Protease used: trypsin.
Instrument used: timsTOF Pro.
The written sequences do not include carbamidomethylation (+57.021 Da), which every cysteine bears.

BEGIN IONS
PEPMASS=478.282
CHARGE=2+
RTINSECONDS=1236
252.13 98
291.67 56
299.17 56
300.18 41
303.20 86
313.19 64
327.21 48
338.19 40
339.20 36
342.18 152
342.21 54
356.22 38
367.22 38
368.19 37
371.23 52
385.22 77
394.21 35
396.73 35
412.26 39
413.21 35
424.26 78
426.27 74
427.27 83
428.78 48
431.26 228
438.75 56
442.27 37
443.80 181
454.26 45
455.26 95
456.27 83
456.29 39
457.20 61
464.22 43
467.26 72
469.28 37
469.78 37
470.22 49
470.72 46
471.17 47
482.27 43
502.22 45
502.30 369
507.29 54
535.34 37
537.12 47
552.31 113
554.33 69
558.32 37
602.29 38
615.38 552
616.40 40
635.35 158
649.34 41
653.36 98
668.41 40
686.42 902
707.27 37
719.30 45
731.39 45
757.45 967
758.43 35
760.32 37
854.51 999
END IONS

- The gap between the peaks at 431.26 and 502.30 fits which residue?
  For a gap of 71.04, the match is alanine (A), with residue mass 71.04.

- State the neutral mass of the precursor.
  954.549 Da, where the mass equals 2 times (m/z − 1.00728).

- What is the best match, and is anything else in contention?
  TPAALAGAVGK
Certainty: very high

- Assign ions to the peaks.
  252.13 is b3-H2O | 303.20 is y3 | 313.19 is int(ALAG) | 426.27 is a5 | 431.26 is y5 | 454.26 is b5 | 469.28 is p-H2O++ | 469.78 is p-H2O++ M+1 | 502.30 is y6 | 507.29 is b6-H2O | 615.38 is y7 | 635.35 is b8-H2O | 653.36 is b8 | 686.42 is y8 | 757.45 is y9 | 854.51 is y10

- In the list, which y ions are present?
  y3, y5, y6, y7, y8, y9 and y10.

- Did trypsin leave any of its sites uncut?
  Missed sites: 0.